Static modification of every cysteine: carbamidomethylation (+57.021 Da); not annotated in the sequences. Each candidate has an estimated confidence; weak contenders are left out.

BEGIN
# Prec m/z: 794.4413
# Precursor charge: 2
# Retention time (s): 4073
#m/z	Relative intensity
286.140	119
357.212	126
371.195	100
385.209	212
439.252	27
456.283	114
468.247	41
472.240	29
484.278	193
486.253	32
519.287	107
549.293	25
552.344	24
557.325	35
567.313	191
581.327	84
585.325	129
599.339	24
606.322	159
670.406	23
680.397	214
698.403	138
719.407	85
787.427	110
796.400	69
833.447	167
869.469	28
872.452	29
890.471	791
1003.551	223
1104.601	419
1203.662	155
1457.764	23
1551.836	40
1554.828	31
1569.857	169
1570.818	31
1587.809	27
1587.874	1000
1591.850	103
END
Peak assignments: {"519.29": "y5", "606.32": "y6 +S", "719.41": "y7 +L", "833.45": "y8 +N", "890.47": "y9 +G", "1003.55": "y10 +I", "1104.60": "y11 +T", "1203.66": "y12 +V", "286.14": "b3 +IGD", "385.21": "b4 +V", "484.28": "b5 +V", "585.33": "b6 +T", "698.40": "b7 +I", "869.47": "b9 +GN", "872.45": "y9-H2O", "1457.76": "y15-NH3", "567.31": "b6-H2O", "680.40": "b7-H2O", "357.21": "a4", "456.28": "a5", "1587.87": "p", "371.20": "int(GDVV)"}
Top hit: IGDVVTIGNLSGTVSR
Assignment confidence: 99%
Calculated mass: 1586.8628 Da
Precursor error: +3.3 ppm
Explained intensity: 84%
Bonds covered: 9 of 15
Order taken from the database: I1-D3, G12-R16

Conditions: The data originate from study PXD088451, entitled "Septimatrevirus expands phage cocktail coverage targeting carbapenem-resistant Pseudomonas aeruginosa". Peptides were generated by digestion with trypsin. Instrument = timsTOF HT.